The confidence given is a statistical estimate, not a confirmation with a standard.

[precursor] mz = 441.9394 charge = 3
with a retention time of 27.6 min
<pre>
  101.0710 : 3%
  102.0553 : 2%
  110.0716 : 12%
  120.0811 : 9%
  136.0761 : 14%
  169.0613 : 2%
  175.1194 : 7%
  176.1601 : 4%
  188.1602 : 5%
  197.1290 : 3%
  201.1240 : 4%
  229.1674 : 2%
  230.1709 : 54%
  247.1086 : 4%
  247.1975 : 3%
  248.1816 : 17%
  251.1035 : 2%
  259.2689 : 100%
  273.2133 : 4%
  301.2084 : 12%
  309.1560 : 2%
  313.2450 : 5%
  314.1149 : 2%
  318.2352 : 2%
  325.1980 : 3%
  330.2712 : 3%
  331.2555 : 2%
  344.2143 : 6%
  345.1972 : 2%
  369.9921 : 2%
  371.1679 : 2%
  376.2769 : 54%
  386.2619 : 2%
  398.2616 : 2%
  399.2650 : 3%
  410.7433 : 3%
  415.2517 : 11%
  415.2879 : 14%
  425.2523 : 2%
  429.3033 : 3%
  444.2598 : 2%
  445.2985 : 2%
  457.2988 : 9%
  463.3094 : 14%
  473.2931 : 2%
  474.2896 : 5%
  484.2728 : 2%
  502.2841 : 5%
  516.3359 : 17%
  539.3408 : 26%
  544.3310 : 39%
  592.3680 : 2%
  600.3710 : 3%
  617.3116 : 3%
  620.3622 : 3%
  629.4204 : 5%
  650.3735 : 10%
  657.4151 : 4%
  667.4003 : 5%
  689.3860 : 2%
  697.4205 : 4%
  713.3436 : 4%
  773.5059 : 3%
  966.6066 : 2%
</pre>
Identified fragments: y1 376.2769, tag ion 230.1709, b3 544.3310, y2 539.3408, a3 516.3359, immonium Y 136.0761, b2 415.2879, y3-NH3 650.3735, a4 629.4204, y3 667.4003, b4 657.4151, a1 330.2712, immonium Q 101.0710, immonium E 102.0553, b2-NH3 398.2616
Proposed peptide: K(tmt)GELQYK(tmt) [0.75]
Neutral mass: 1322.796 Da

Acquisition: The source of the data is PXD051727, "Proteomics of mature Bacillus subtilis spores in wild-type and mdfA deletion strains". This one is from Bacillus subtilis PY79. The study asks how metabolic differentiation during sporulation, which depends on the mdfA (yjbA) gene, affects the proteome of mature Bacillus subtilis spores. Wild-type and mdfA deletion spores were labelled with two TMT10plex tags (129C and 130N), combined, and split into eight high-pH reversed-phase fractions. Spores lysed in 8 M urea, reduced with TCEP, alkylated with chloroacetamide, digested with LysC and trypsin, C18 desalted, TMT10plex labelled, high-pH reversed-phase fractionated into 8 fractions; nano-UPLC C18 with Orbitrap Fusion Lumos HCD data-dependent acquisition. Experimental condition: strain: PY79; material: mature spores; extract: high pH reversed-phase peptide fraction; fraction: 4. The peptides result from digestion with trypsin.